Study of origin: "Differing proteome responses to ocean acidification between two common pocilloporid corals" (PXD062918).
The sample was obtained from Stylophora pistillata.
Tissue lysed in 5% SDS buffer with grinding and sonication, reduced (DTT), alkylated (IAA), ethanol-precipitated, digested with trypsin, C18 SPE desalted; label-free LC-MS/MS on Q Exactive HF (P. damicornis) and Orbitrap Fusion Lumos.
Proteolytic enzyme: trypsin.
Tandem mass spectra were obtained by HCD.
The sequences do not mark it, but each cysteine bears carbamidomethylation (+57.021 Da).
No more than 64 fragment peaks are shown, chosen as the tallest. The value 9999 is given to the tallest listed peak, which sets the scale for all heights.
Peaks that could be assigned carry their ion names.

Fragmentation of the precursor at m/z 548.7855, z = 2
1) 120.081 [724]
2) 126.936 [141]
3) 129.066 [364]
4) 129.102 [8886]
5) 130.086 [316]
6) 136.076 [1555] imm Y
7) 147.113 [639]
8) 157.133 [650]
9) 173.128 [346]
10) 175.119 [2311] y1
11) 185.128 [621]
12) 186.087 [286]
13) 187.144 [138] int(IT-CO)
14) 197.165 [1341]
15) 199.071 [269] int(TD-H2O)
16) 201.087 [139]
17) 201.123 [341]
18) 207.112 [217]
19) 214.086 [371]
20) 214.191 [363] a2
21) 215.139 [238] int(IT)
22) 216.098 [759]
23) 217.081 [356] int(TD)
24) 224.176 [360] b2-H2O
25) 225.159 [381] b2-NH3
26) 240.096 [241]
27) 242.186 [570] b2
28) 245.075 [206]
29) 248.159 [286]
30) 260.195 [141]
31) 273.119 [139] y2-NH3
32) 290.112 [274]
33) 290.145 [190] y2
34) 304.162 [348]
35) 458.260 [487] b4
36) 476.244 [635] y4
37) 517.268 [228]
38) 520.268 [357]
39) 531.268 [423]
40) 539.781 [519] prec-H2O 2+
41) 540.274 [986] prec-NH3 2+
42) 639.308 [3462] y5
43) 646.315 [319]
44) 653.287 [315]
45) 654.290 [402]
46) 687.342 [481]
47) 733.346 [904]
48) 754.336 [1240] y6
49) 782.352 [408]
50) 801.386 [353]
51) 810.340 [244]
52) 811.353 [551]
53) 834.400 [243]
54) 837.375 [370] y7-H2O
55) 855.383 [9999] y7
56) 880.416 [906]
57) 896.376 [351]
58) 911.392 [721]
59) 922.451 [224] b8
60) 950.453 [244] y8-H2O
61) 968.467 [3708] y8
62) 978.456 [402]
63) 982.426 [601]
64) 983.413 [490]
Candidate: KITDYSVDR (0.99)
Modifications: none
Molecular formula: C47H77N13O17
Monoisotopic mass: 1095.5560 Da
Matched intensity: 52%
Backbone bonds with an ion: 7 of 8
Measured neutral mass: 1095.556 Da
Order not shown by the fragments: S6-V7